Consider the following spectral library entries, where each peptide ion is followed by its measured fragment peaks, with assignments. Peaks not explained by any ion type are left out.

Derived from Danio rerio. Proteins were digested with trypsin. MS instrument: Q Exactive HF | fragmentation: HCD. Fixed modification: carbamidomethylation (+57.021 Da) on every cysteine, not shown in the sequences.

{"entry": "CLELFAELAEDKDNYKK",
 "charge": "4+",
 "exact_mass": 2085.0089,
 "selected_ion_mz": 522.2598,
 "m_z": [120.0814, 555.7764, 403.1652, 129.1028, 612.3170, 516.2501, 201.0877, 147.1130, 246.1277, 215.1392, 712.3608, 676.8409, 667.8339, 663.3175, 274.1233, 173.0927, 511.2530, 130.0867, 455.7367, 520.2548, 910.4633, 1039.5046, 734.3565, 863.3993, 795.4386, 243.1335, 667.3431],
 "int": [100, 76, 62, 47, 47, 36, 30, 29, 26, 26, 25, 25, 23, 19, 19, 18, 18, 18, 16, 15, 14, 14, 12, 11, 11, 10, 10],
 "assignment": ["imm(F)", "y_9++", "b_3+", "y_1-H2O+", "y_10++", "b_4+", "internal AE", "y_1+", "a_2+", "internal LE-CO", "y_12++", "y_11++", "y_11-H2O++", "b_5+", "b_2+", "internal AE-CO", "y_8-H2O++", "y_1-NH3+", "y_7++", "y_8++", "y_7+", "y_8+", "b_6+", "b_7+", "y_6+", "internal LE", "y_5+"]}
Match confidence: 0.99

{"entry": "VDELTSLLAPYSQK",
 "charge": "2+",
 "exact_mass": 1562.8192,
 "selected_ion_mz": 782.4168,
 "m_z": [622.3210, 693.3602, 806.4456, 344.1455, 215.1029, 199.1811, 1006.5576, 1107.6051, 147.1131, 362.2053, 245.0759, 129.1028, 919.5259, 227.1760, 157.1338, 185.1288, 130.0867, 358.1612, 136.0763, 187.1083],
 "int": [100, 58, 49, 44, 38, 37, 34, 32, 25, 19, 19, 19, 17, 17, 15, 14, 14, 14, 12, 12],
 "assignment": ["y_5+", "y_6+", "y_7+", "b_3+", "b_2+", "internal LL-CO", "y_9+", "y_10+", "y_1+", "y_3+", "internal DE", "y_1-H2O+", "y_8+", "internal LL", "internal LA-CO", "internal LA", "y_1-NH3+", "internal DEL", "imm(Y)", "a_2+"]}
Match confidence: 0.99

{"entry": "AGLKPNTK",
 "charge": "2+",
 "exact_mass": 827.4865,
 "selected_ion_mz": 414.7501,
 "m_z": [129.1027, 459.2580, 147.1131, 130.0866, 379.2331, 587.3525],
 "int": [100, 48, 30, 22, 22, 19],
 "assignment": ["y_1-H2O+", "y_4+", "y_1+", "y_1-NH3+", "y_7++", "y_5+"]}
Match confidence: 0.98

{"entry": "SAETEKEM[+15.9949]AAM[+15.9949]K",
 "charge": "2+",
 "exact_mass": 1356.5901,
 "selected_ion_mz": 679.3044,
 "m_z": [647.3043, 159.0767, 129.1022, 131.0817, 535.7478, 294.1485, 147.1129, 670.2959, 840.4014, 288.1206, 600.2671, 130.0860, 500.2042, 712.2938, 1135.5347, 371.1548, 1070.4929],
 "int": [100, 29, 19, 18, 14, 14, 14, 13, 10, 9, 9, 7, 7, 7, 6, 6, 6],
 "assignment": ["p-CH4SO++", "b_2+", "y_1-H2O+", "a_2+", "y_9++", "y_2+", "y_1+", "p-H2O++", "y_7+", "b_3+", "y_10++", "y_1-NH3+", "b_5-H2O+", "y_6+", "y_10-CH4SO+", "b_4-H2O+", "y_9+"]}
Match confidence: 0.99